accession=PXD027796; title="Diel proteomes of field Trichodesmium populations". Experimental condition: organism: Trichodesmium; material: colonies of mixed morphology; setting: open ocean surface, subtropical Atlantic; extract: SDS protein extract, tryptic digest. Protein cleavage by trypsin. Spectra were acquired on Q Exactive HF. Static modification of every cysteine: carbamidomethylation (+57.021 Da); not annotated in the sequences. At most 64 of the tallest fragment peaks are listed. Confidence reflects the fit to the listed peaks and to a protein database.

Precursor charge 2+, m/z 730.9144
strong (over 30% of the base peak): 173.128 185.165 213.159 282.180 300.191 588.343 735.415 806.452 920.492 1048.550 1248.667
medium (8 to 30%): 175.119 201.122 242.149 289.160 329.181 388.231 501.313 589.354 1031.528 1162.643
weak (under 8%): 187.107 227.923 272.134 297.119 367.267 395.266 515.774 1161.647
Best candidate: IVSIQNAFSLVNR, very strong, 99%
Mass error: -0.3 ppm; Cleavages seen: 11 of 12; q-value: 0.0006
Fragment ions:
m/z 173.128: int SI-CO
m/z 175.119: y1
m/z 185.165: a2
m/z 187.107: int VS
m/z 201.122: int SI
m/z 213.159: b2
m/z 242.149: int IQ
m/z 272.134: y2-NH3
m/z 282.180: b3-H2O
m/z 289.160: y2
m/z 300.191: b3
m/z 329.181: int SIQ
m/z 388.231: y3
m/z 395.266: b4-H2O
m/z 501.313: y4
m/z 515.774: y9-H2O++
m/z 588.343: y5
m/z 735.415: y6
m/z 806.452: y7
m/z 920.492: y8
m/z 1031.528: y9-NH3
m/z 1048.550: y9
m/z 1161.647: y10
m/z 1162.643: y10 isotope
m/z 1248.667: y11